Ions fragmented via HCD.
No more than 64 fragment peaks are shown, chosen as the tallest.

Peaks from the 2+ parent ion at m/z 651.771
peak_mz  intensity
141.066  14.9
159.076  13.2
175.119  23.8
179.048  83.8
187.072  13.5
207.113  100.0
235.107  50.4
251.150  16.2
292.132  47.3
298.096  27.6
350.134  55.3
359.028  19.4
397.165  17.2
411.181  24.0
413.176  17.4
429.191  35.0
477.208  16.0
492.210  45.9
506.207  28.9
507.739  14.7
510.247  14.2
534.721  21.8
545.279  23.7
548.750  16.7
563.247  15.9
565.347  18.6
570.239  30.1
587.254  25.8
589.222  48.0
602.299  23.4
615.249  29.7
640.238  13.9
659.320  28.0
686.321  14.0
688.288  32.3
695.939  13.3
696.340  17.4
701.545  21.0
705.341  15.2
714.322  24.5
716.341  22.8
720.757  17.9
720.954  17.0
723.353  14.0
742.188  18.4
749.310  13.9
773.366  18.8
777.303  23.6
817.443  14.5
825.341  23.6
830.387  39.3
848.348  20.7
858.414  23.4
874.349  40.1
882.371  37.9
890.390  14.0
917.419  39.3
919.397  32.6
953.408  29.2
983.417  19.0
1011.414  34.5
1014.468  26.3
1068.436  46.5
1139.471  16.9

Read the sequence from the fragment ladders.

With m/z 651.771 and charge 2+, the precursor has a neutral mass of 1301.527 Da.

The y ladder begins at 19.018 (water plus a proton) and is read from the C-terminus:
y1 179.048: +160.030 = C(+57.02)
y2 292.132: +113.084 = L/I
y3 429.191: +137.059 = H
y4 589.222: +160.031 = C(+57.02)
y5 688.288: +99.066 = V
y6 825.341: +137.053 = H
y7 882.371: +57.030 = G
y8 953.408: +71.037 = A
y9 1068.436: +115.028 = D
y10 1139.471: +71.035 = A
Between the last y ion and the whole peptide (MH+): 163.06 = Y

The b ladder begins at 1.007 (a proton) and is read from the N-terminus:
b2 235.107: +234.100 = a gap that fits A + Y, or F + S, or H + P (order open)
b3 350.134: +115.027 = D
b(n) 615.249: +265.115 = a gap that fits H + Q (order open)
b(n) 714.322: +99.073 = V
b(n) 874.349: +160.027 = C(+57.02)
b(n) 1011.414: +137.065 = H
From the final b ion to the whole peptide (MH+ minus water): 273.11 = a gap that fits C(+57.02) + L/I, or S + W (order open)

Spectrum assigned to YADAGHVC(cam)HLC(cam) (calc. 1301.528 Da). Note that the steps do not separate L from I.

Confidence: 99%
Fragment matches:
- a2, 207.113
- y1, 179.048
- b3, 350.134
- b2, 235.107
- y4, 589.222
- y2, 292.132
- y9, 1068.436
- b8, 874.349
- y7, 882.371
- y3, 429.191
- b9, 1011.414
- y5, 688.288
- y10^2, 570.239
- b6, 615.249
- y8, 953.408
- b9^2, 506.207
- int. C(cam)H, 298.096
- a6, 587.254
- b7, 714.322
- y3-18, 411.181
- y6, 825.341
- y9^2, 534.721
- a9, 983.417
- y6^2, 413.176
- int. HVC(cam), 397.165
- y10, 1139.471
- int. HL, 251.150
- y8^2, 477.208
- int. VC(cam)HL, 510.247
- a7, 686.321
- int. AD, 187.072
- int. AD-28, 159.076